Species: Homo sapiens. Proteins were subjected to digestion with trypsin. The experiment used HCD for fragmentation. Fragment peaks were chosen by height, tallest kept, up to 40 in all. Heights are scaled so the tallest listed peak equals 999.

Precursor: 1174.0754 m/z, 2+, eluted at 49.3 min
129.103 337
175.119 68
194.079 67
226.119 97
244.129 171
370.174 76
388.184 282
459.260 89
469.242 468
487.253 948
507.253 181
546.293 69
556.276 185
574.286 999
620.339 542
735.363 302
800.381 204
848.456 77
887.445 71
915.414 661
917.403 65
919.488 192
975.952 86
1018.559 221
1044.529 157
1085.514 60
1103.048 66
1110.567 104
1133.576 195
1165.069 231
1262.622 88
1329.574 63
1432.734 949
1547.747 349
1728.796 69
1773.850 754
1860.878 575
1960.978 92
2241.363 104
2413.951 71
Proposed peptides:
  GSDKVSPEN[+0.9840]GLEDVAIDLSSSAR 99%
Mods: deamidation on N9 | Chemical formula: C96H159N27O41 | Theoretical neutral mass: 2346.1187 Da | Protein match: Visual system homeobox 1 (VSX1, Q9NZR4) | Order not shown by the fragments: G1-D3, P7-E8, G10-L11, S19-A22
Matched peaks: 574.286 (b6), 1432.734 (y14), 487.253 (b5), 1773.850 (y17), 915.414 (b9), 1860.878 (y18), 620.339 (y6), 469.242 (b5-18), 1547.747 (y15), 735.363 (y7), 388.184 (b4), 1165.069 (prec-18(2+)), 1018.559 (y10), 800.381 (b8), 1133.576 (y11), 919.488 (y9), 556.276 (b6-18), 507.253 (y5), 244.129 (DK internal), 1044.529 (y20(2+)), 459.260 (a5), 1262.622 (y12), 848.456 (y8), 370.174 (b4-18), 887.445 (y17(2+)), 546.293 (a6), 175.119 (y1), 1329.574 (b13), 1085.514 (b11)